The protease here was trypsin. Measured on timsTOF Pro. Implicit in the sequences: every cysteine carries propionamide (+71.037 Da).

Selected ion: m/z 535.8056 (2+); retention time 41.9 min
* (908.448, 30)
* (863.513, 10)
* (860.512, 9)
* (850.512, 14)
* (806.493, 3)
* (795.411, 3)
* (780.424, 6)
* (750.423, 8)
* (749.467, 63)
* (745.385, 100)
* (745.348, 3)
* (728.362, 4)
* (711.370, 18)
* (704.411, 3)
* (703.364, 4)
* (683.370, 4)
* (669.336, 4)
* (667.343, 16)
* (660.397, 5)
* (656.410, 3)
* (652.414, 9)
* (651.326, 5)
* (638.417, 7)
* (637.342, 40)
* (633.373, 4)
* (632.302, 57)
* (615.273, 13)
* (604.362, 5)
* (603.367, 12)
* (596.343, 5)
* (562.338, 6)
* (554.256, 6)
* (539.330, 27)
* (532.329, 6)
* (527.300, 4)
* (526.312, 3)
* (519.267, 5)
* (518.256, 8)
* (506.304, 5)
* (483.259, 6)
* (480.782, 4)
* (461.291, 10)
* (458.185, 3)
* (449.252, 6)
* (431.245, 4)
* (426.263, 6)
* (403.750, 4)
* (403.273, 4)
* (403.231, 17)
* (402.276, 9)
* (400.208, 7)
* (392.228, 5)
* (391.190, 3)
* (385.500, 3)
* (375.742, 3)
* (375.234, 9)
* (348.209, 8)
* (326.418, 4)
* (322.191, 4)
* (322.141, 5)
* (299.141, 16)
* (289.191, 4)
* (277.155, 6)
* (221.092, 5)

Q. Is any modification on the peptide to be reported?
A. No.

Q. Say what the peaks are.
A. 289.191 is y3+, 402.276 is y4+, 539.330 is y5+, 652.414 is y6+, 749.467 is y7+, 375.234 is y7++, 850.512 is y8+, 221.092 is b2+, 322.141 is b3+, 669.336 is b6+, 651.326 is b6-H2O+, 449.252 is internal TPLH

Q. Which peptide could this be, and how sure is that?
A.
#1 GYTPLHIAAK: almost certain, 99%